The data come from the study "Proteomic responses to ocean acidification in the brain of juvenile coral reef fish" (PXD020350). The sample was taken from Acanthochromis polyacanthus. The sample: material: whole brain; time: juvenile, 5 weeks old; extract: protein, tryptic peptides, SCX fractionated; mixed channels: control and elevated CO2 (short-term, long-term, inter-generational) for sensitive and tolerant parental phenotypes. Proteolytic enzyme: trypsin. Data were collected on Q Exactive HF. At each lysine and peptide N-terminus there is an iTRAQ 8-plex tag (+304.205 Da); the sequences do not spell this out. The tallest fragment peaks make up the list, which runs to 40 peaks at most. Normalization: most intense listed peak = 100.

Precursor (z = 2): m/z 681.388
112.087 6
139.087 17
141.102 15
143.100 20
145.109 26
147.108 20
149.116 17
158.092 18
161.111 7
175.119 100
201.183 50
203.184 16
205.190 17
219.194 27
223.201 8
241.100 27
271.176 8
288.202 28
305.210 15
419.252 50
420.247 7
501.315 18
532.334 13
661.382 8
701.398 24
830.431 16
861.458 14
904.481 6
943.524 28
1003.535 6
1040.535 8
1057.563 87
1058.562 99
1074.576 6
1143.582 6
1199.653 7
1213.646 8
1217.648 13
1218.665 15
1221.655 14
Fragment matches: 175.119 is y(1)+, 288.202 is y(2)+, 501.315 is y(5)+, 701.398 is y(7)+, 830.431 is y(8)+, 943.524 is y(9)+, 419.252 is b(1)+, 532.334 is b(2)+, 661.382 is b(3)+, 861.458 is b(5)+, 1003.535 is b(7)+, 1074.576 is b(8)+, 158.092 is y(1)-NH3+, 271.176 is y(2)-NH3+, 1057.563 is b(8)-NH3+, 112.087 is Imm-R-NH3, 305.210 is intact tag, 1058.562 is b(8)-NH3+ 13C
Proposed peptide: NLEAEAAALR [very strong]
Chemical formula: C51[13C]7H100N17[15N]O19; Bond coverage: 7 of 9; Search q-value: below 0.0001; Source protein: Neurofilament heavy (A0A3Q1EVI8); Residues: 104-113; Taxon: Acanthochromis polyacanthus; Order not shown by the fragments: A4-E5